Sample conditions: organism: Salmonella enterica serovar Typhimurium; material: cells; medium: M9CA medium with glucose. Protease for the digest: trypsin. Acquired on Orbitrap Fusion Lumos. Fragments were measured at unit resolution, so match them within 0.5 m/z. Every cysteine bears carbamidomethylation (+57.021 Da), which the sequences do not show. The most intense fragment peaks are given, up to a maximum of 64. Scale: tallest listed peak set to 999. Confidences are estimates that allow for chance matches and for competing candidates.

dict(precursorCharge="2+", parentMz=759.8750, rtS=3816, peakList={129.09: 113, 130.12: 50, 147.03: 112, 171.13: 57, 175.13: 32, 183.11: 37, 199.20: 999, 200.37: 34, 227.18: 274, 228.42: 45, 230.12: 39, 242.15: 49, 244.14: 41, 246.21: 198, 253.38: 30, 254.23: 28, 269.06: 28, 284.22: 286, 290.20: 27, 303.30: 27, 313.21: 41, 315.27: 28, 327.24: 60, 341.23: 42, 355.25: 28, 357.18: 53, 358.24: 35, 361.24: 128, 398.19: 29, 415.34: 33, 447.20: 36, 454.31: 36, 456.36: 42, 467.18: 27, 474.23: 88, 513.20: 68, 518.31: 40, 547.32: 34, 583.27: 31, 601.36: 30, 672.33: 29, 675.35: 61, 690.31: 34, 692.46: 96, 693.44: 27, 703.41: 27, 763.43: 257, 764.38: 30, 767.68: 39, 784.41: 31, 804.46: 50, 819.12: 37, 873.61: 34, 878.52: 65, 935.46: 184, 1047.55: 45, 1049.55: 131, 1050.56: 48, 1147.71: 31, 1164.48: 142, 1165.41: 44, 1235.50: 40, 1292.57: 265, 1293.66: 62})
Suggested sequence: IIGADNGDAW[Dioxidation]IDVK
Certainty: toss-up
Other possibilities: IIGADNGDAW[Dioxidation]LDVK - toss-up
Annotation (top candidate):
147.03 y1
246.21 y2
361.24 y3
474.23 y4
692.46 y5
763.43 y6
878.52 y7
935.46 y8
1049.55 y9
1164.48 y10
1235.50 y11
1292.57 y12
703.41 y13²⁺
227.18 b2
284.22 b3
355.25 b4
129.09 y1-H2O
456.36 y4-H2O
675.35 y5-NH3
199.20 a2
327.24 a4
693.44 y5 isotope
764.38 y6 isotope
1050.56 y9 isotope
1165.41 y10 isotope
1293.66 y12 isotope